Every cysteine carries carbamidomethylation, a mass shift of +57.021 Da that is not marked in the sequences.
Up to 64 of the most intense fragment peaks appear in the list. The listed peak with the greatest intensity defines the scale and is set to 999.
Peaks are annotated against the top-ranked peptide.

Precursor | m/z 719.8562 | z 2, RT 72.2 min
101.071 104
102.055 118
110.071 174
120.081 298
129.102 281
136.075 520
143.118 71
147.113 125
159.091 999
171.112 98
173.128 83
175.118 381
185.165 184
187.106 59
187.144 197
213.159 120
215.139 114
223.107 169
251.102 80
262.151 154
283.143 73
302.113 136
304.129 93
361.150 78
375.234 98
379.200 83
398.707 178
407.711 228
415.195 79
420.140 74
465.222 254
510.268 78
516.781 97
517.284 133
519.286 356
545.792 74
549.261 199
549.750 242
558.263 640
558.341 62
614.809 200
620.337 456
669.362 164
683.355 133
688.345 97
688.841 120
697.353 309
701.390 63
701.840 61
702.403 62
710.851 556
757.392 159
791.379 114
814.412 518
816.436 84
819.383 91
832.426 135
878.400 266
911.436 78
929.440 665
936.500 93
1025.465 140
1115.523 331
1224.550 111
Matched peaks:
- y1 +R, 175.118
- y2 +S, 262.151
- y3 +I, 375.234
- y5 +GS, 519.286
- y6 +T, 620.337
- y7 +H, 757.392
- y7++, 379.200
- y8 +G, 814.412
- y8++, 407.711
- y9 +D, 929.440
- y9++, 465.222
- y10 +W, 1115.523
- y10++, 558.263
- y11++ +I, 614.809
- b4, 510.268
- b7 +DGH, 819.383
- y8-H2O++, 398.707
- y9-H2O, 911.436
- y10-H2O++, 549.261
- y10-NH3++, 549.750
- a7, 791.379
- precursor-H2O++, 710.851
- internal-VI-CO, 185.165
- internal-VI, 213.159
- internal-WD, 302.113
- internal-IWD, 415.195
- imm Q, 101.071
- imm H, 110.071
- imm W, 159.091
Top hit: (pyro)-QVIWDGHTGSISR (confidence 99%)
Precursor error: -1.5 ppm | Intensity explained: 62% | Bonds covered: 10 of 12 | Residues whose order the peaks leave open: Q1-V2, G9-S10

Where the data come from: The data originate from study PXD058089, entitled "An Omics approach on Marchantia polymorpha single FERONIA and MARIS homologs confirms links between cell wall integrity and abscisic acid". The biological material was derived from Marchantia polymorpha. Sample details: run type: fraction series; material: thallus with rhizoids; pooled conditions: Tak-1, Tak-2, Mpfer-1, Mpmri-1; extract: strong cation exchange fractionation; fraction: SCX fraction 7. Digestion: trypsin. These are HCD spectra acquired on Q Exactive Plus.